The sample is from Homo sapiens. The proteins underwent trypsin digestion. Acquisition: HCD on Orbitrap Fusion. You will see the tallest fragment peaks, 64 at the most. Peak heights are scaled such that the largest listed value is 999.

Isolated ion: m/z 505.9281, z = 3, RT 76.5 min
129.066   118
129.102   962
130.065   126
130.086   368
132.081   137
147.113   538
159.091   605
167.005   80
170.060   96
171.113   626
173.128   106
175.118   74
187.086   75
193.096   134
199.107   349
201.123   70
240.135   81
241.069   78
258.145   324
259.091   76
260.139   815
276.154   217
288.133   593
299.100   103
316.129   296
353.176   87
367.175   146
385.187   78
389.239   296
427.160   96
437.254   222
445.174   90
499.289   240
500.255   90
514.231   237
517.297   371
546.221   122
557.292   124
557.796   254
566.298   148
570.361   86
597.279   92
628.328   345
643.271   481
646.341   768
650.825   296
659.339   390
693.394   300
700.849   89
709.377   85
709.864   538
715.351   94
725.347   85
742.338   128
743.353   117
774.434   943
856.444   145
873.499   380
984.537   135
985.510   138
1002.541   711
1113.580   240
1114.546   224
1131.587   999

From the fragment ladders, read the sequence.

For precursor m/z 505.9281 and charge 3+: neutral mass 1514.762 Da.

The y ions, taken from the C-terminus, build up from water plus a proton (19.018):
y1 147.113: +128.095 = K
y2 276.154: +129.041 = E
y3 389.239: +113.085 = L/I
y4 517.297: +128.058 = Q
y5 646.341: +129.044 = E
y6 774.434: +128.093 = K
y7 873.499: +99.065 = V
y8 1002.541: +129.042 = E
y9 1131.587: +129.046 = E
Between the last y ion and the whole peptide (MH+): 384.18 = unidentified residues

b ladder (N-terminus first), start = proton (1.007):
b2 199.107: +198.100 = a gap (could be P + T, in either order)
b3 385.187: +186.080 = W
b4 514.231: +129.044 = E
b5 643.271: +129.040 = E
b6 742.338: +99.067 = V

Partial sequence: [gap 198.100]WEEVKEQLEK. L is written for L/I.

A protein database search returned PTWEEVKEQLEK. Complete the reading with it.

198.100: PT, 198.100 by calculation
The peptide's calculated mass is 1514.762 Da.

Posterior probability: 0.99
Fragment matches:
147.113 y1
276.154 y2
389.239 y3
517.297 y4
646.341 y5
774.434 y6
873.499 y7
437.254 y7^2+
1002.541 y8
1131.587 y9
566.298 y9^2+
659.339 y10^2+
709.864 y11^2+
199.107 b2
385.187 b3
514.231 b4
643.271 b5
742.338 b6
129.102 y1-H2O
130.086 y1-NH3
258.145 y2-H2O
499.289 y4-H2O
628.328 y5-H2O
984.537 y8-H2O
985.510 y8-NH3
1113.580 y9-H2O
557.292 y9-H2O^2+
650.825 y10-NH3^2+
700.849 y11-H2O^2+
367.175 b3-H2O
171.113 a2
500.255 precursor-NH3^3+
259.091 int. EE
260.139 int. TW-CO
288.133 int. TW
316.129 int. WE
427.160 int. WEE-H2O
445.174 int. WEE
546.221 int. TWEE
159.091 imm. W